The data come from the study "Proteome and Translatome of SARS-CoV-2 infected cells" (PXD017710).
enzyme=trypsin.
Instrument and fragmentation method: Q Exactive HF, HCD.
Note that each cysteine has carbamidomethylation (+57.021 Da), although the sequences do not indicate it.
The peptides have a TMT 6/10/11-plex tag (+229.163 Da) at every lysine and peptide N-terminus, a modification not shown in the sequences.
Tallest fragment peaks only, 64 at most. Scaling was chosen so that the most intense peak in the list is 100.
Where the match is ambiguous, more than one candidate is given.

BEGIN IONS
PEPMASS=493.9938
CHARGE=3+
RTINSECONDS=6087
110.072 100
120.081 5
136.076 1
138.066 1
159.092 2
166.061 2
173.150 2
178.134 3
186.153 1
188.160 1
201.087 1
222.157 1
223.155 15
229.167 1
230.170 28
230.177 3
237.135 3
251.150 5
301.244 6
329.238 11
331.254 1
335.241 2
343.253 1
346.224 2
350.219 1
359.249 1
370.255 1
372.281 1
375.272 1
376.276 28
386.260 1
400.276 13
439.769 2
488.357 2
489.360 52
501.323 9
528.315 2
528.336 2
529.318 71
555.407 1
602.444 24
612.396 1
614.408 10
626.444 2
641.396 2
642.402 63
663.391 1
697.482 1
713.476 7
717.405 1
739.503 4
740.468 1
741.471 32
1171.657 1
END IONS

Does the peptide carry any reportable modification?
No.

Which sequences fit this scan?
{"VAELVHILK": "99%"}

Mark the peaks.
imm. H: 110.072
b3: 529.318
b4: 642.402
y2: 489.360
b5: 741.471
y1: 376.276
tag ion: 230.170
y3: 602.444
internal-HI-CO: 223.155
b2: 400.276
b1: 329.238
a4: 614.408
a3: 501.323
a5: 713.476
a1: 301.244
internal-HI: 251.150
y4: 739.503
internal-VH: 237.135
b6 2+: 439.769
internal-LVH: 350.219
a2: 372.281
y4 2+: 370.255
internal-AE: 201.087
y1-NH3: 359.249

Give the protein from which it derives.
Probable ATP-dependent RNA helicase DDX28 (DDX28, Q9NUL7), residues 378 to 386.

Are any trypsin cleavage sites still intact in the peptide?
No, none.

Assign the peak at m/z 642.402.
The peak at m/z 642.402 is assigned to b4, which represents the first 4 residues (VAEL), charge 1+.

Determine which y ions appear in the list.
y1, y2, y3 and y4.